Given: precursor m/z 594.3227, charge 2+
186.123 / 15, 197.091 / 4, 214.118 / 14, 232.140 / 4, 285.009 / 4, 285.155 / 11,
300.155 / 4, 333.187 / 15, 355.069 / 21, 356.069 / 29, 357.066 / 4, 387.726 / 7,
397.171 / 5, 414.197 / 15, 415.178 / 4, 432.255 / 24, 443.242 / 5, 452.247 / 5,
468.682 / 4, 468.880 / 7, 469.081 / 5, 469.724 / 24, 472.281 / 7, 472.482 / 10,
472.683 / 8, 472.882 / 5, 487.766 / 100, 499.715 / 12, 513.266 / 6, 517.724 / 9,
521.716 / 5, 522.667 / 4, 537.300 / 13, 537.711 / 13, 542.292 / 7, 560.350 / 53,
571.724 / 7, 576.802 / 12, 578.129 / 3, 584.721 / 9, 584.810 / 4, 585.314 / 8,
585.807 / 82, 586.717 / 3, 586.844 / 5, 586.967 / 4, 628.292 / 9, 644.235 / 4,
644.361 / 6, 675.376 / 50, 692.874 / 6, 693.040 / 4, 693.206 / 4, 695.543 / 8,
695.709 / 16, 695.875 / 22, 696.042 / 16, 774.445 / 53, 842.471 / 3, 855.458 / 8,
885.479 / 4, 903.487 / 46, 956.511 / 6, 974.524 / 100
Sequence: NVAEVDKVTGR
Certainty: secure
Not ruled out: none
Modifications: none
Chemical formula: C49H86N16O18
Monoisotopic mass: 1186.6306 Da
Precursor mass error: +0.2 ppm
Share of listed intensity explained: 68%
Cleavages seen: 9 of 10
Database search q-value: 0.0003
Source protein: Small ribosomal subunit protein eS21 (RPS21, P63220)
Position in protein: 35-45
Species: Homo sapiens
Neutral mass: 1186.631 Da
Order not fixed by the main ion series: G10-R11
Identified fragments: 974.52 is y9, 487.77 is y9++, 585.81 is p-NH3++, 560.35 is y5, 774.45 is y7, 675.38 is y6, 903.49 is y8, 432.26 is y4, 414.20 is b4, 333.19 is y3, 186.12 is a2, 214.12 is b2, 537.30 is y10++, 285.16 is b3, 628.29 is b6, 585.31 is p-H2O++, 855.46 is b8, 387.73 is y7++, 513.27 is b5, 956.51 is b9, 443.24 is y8-H2O++, 397.17 is b4-NH3, 452.25 is y8++, 232.14 is y2, 197.09 is b2-NH3, 415.18 is int(AEVD), 885.48 is y8-H2O, 300.16 is int(VAE)

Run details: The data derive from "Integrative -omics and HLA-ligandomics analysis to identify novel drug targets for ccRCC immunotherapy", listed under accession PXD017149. Source species: Homo sapiens. Recorded for this sample: material: tumor tissue; clinical group: clear cell renal cell carcinoma; extract: HLA class I peptides (W6/32 immunoprecipitation). Take into account that no protease digestion was applied to these peptides. Fragmentation was carried out by CID, with LTQ Orbitrap as the instrument.